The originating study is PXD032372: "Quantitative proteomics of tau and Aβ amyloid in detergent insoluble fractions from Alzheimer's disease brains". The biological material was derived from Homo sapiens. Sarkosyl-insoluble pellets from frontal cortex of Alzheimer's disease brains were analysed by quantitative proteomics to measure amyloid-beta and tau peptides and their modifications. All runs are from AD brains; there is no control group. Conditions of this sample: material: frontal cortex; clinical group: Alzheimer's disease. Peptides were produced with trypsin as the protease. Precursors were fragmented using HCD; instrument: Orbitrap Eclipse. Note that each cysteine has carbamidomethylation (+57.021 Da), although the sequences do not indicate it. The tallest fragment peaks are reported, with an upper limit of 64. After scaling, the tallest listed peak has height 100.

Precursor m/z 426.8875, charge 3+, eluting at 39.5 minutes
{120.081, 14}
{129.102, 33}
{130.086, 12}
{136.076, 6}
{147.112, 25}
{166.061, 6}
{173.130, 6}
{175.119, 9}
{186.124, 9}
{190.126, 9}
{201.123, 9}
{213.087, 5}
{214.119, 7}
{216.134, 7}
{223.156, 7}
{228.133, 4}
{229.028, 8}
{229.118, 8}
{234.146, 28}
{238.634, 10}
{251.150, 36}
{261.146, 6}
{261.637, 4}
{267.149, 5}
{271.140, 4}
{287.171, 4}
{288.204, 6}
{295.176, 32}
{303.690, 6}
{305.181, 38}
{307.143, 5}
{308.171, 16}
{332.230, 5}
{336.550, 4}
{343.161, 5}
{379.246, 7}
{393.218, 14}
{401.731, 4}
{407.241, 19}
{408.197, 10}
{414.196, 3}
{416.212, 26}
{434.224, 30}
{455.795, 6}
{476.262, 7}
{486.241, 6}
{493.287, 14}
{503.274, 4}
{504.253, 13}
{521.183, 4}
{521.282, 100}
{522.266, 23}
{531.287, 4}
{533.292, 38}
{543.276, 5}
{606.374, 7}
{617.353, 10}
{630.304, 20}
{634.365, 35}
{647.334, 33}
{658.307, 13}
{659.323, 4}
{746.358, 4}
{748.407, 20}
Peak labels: y1-H2O (129.102) | y1-NH3 (130.086) | y1 (147.112) | a2 (173.130) | b2 (201.123) | y2-H2O (216.134) | y2 (234.146) | y5^2 (267.149) | y3-H2O (287.171) | y3 (305.181) | int(NLD) (343.161) | int(NLDA) (414.196) | b5 (503.274) | y5 (533.292) | y6-NH3 (630.304) | y6 (647.334) | b7 (746.358)
Call: LSSSKENLDASK
Confidence: 99%
Modifications: none
Bond coverage: 7 of 11
Protein match: Ubiquitin carboxyl-terminal hydrolase 32 (USP32, Q8NFA0)
Protein's organism: Homo sapiens
Stretches of unproven order: L1-S2, S3-K5, L8-D9